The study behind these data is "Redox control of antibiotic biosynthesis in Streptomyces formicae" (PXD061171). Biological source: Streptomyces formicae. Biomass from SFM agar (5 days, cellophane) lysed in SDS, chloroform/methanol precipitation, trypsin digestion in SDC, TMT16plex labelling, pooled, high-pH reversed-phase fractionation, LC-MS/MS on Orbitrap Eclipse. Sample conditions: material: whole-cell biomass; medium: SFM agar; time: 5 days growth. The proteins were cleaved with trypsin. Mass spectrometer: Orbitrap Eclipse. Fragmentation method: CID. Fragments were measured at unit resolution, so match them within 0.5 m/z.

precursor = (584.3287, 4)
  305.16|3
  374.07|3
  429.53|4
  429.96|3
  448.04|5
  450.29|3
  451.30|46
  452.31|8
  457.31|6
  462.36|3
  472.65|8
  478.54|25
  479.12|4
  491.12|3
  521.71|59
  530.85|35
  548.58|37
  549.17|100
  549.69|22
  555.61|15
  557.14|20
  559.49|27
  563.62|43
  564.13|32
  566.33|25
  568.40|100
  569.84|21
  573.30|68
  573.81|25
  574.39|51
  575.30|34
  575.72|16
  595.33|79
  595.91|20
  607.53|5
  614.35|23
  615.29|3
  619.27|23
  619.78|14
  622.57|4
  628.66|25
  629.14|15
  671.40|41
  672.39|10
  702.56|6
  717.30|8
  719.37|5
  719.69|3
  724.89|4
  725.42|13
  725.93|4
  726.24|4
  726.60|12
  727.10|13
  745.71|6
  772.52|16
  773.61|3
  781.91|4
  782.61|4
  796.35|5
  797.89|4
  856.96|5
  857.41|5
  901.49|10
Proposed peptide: [TMTpro]-K[TMTpro]SVHEPM[Oxidation]ETGYK[TMTpro]
P(correct): 99%
Formula: C85[13C]21H171N19[15N]6O30S; Calculated monoisotopic mass: 2333.2871 Da; Precursor mass error: -0.6 ppm; Share of listed intensity explained: 34%; Backbone bonds with an ion: 7 of 11; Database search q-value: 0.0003
Fragment matches: y1 = 451.30, y1 iso1 = 452.31, b8^3+ = 521.71, b4^2+ = 530.85, b9^3+ = 555.61, y7^2+ = 573.30, b5^2+ = 595.33, y2 = 614.35, y2 iso1 = 615.29, y3 = 671.40, y3 iso1 = 672.39, y4 = 772.52, y4 iso1 = 773.61, b8^2+ = 781.91, y5 = 901.49